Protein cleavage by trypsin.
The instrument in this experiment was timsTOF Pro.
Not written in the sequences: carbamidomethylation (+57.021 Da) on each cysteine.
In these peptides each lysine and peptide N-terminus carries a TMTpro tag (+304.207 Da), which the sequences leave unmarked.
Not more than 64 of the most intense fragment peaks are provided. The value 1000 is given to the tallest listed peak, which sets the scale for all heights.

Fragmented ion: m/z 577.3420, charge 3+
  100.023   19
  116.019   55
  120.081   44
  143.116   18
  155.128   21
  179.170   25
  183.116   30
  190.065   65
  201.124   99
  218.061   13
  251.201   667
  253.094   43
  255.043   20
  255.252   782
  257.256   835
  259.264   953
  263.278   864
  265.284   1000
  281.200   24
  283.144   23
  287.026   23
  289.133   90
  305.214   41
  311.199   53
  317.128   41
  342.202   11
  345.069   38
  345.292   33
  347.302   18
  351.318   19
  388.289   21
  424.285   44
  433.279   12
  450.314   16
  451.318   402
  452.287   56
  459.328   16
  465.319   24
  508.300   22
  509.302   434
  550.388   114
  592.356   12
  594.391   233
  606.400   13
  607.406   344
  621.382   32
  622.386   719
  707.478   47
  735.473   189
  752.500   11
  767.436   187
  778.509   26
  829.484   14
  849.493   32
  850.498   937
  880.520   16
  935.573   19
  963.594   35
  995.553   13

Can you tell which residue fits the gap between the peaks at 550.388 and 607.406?
The gap comes to 57.018. The residue that fits is glycine (G), residue mass 57.021.

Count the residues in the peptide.
It contains 10 residues.

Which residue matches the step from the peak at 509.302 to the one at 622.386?
That is a gap of 113.084, so it matches leucine or isoleucine (L/I) (residue mass 113.084).

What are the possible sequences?
* FGLLDICGVK (99%)

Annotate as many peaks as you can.
m/z 120.081: imm(F)
m/z 305.214: intact tag
m/z 317.128: int. CGV
m/z 342.202: int. LLD
m/z 424.285: a1
m/z 451.318: y1
m/z 452.287: b1
m/z 509.302: b2
m/z 550.388: y2
m/z 594.391: a3
m/z 607.406: y3
m/z 622.386: b3
m/z 707.478: a4
m/z 735.473: b4
m/z 767.436: y4
m/z 850.498: b5
m/z 880.520: y5
m/z 963.594: b6
m/z 995.553: y6